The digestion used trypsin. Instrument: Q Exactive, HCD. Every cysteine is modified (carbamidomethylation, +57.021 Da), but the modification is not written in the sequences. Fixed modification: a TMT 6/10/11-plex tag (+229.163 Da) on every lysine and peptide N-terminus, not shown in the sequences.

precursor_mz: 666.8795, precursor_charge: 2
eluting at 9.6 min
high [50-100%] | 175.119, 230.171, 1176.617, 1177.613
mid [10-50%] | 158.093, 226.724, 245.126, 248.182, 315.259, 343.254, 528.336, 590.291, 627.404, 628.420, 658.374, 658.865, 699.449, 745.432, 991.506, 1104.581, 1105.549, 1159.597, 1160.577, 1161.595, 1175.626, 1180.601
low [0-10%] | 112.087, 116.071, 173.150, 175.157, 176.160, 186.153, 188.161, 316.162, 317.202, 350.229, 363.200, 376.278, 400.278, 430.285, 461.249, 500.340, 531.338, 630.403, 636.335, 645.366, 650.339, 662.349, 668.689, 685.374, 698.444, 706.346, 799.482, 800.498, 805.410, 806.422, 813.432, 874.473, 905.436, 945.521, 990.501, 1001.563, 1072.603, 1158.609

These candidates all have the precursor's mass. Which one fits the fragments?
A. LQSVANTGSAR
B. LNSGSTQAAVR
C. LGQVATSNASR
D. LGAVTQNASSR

The answer is LGQVATSNASR, option C. Matches among the b and y ions: 4 for A, 5 for B, 11 for C and 6 for D.

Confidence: 99%
Fragment annotation: y1 = 175.119 | y7 = 706.346 | y8 = 805.410 | y10 = 990.501 | b1 = 343.254 | b2 = 400.278 | b3 = 528.336 | b4 = 627.404 | b5 = 698.444 | b6 = 799.482 | b10 = 1158.609 | y1-NH3 = 158.093 | y2-NH3 = 245.126 | y3-NH3 = 316.162 | a1 = 315.259 | a3 = 500.340 | precursor-NH3²⁺ = 658.374 | immonium R-NH3 = 112.087 | intact tag = 230.171 | precursor-NH3²⁺ isotope = 658.865